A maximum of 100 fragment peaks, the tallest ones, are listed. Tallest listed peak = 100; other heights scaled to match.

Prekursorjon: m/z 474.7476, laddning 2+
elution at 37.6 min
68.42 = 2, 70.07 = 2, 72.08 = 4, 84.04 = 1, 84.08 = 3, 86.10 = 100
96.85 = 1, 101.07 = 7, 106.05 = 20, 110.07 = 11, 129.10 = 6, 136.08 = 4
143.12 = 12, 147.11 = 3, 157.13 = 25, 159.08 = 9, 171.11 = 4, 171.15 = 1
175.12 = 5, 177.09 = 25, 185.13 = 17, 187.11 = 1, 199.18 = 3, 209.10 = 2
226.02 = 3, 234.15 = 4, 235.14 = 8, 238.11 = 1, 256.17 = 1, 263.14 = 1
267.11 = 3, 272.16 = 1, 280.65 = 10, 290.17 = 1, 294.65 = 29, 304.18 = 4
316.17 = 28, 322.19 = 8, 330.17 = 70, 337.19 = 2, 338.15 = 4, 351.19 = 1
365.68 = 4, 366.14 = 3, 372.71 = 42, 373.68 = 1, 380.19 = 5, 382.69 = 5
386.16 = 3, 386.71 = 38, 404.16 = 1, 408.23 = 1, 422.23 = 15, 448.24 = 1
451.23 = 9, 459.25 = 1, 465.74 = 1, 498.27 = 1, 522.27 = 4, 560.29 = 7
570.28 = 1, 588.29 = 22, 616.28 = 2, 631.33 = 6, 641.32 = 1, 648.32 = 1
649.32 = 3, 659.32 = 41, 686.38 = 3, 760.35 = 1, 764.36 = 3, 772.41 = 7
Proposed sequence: ALHEHALAS (very strong)
Elemental formula: C41H65N13O13; Calculated monoisotopic mass: 947.4825 Da; Precursor error: -1.9 ppm; Taxon: Pseudomonas aeruginosa; Residues the ladder does not order: A1-L2
Fragment assignments: 84.04 -> Imm-E-H2O, 86.10 -> Imm-L/I, 106.05 -> y(1), 110.07 -> Imm-H, 157.13 -> a(2), 159.08 -> y(2)-H2O, 177.09 -> y(2), 185.13 -> b(2), 209.10 -> internal-HA, 256.17 -> internal-ALA, 267.11 -> internal-HE, 272.16 -> y(3)-H2O, 290.17 -> y(3), 294.65 -> b(5)++, 304.18 -> b(3)-H2O, 322.19 -> b(3), 330.17 -> b(6)++, 338.15 -> internal-EHA, 373.68 -> y(7)-H2O++, 382.69 -> y(7)++, 386.16 -> internal-HEH-H2O, 386.71 -> b(7)++, 404.16 -> internal-HEH, 422.23 -> b(8)++, 451.23 -> b(4), 465.74 -> parent-H2O++, 498.27 -> y(5), 560.29 -> a(5), 570.28 -> b(5)-H2O, 588.29 -> b(5), 631.33 -> a(6), 641.32 -> b(6)-H2O, 659.32 -> b(6), 764.36 -> y(7), 772.41 -> b(7)

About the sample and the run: The biological material was derived from Pseudomonas aeruginosa PAO1. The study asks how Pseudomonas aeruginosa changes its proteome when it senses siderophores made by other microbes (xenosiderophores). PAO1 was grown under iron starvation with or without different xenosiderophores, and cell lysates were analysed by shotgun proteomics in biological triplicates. Sample conditions: strain: PAO1; material: cell lysate; medium: iron-starvation medium. Protease: trypsin. Acquisition instrument: Q Exactive.